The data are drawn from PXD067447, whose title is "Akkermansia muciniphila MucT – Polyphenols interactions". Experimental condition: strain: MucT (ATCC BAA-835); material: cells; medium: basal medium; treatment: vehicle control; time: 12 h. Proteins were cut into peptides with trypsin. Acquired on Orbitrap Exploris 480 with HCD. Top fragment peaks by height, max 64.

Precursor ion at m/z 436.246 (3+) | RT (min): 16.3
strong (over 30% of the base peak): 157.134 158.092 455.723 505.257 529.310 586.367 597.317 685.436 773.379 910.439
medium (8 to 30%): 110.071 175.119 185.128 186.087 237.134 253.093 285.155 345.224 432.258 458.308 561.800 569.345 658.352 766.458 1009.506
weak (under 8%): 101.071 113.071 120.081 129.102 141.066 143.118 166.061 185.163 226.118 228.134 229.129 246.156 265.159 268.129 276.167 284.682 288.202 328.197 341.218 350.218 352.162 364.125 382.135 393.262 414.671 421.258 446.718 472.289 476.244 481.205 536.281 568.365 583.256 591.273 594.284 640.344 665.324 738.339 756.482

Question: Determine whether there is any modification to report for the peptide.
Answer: No, there is none to report.

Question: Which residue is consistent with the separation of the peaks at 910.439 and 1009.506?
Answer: It works out to 99.067, which fits valine (V) (residue mass 99.068).

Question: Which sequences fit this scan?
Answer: IAIVHDEPGVTR
Match probability: 0.90

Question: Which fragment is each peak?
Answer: imm H = 110.071, a2 = 157.134, y1-NH3 = 158.092, y1 = 175.119, b2 = 185.128, int VH = 237.134, int HD = 253.093, y5++ = 265.159, y2 = 276.167, int IVH = 350.218, int VHD = 352.162, int HDE-H2O = 364.125, int HDE = 382.135, int AIVH = 421.258, y4 = 432.258, y8-H2O++ = 446.718, y8++ = 455.723, int VHDE = 481.205, y9++ = 505.257, y5 = 529.310, y10++ = 561.800, y11++ = 597.317, y6-H2O = 640.344, y6 = 658.352, y7 = 773.379, y8 = 910.439, y9 = 1009.506

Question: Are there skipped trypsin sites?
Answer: The peptide contains none.

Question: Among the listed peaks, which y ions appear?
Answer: y1, y2, y4, y5, y6, y7, y8, y9, y10 and y11.

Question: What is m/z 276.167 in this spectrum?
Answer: That peak, m/z 276.167, is y2: the last 2 residues (TR), charge 1+.